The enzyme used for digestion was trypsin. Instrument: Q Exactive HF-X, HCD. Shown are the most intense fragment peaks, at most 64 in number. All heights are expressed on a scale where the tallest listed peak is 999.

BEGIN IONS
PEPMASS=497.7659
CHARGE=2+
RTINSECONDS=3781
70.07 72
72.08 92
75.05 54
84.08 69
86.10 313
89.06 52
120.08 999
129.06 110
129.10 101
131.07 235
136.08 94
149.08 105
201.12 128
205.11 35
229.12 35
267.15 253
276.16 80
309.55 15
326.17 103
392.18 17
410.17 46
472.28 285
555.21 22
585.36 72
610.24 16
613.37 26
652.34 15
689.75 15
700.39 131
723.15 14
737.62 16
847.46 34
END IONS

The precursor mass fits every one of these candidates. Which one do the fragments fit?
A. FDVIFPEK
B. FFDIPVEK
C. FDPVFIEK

Candidate B.

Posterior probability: 99%
Fragment matches: {"70.07": "P immonium", "72.08": "V immonium", "84.08": "K-NH3 immonium", "86.10": "L/I immonium", "120.08": "F immonium", "129.10": "y1-H2O", "201.12": "int DI-CO", "229.12": "int DI", "267.15": "a2", "276.16": "y2", "326.17": "int DIP", "410.17": "b3", "472.28": "y4", "585.36": "y5", "700.39": "y6", "847.46": "y7"}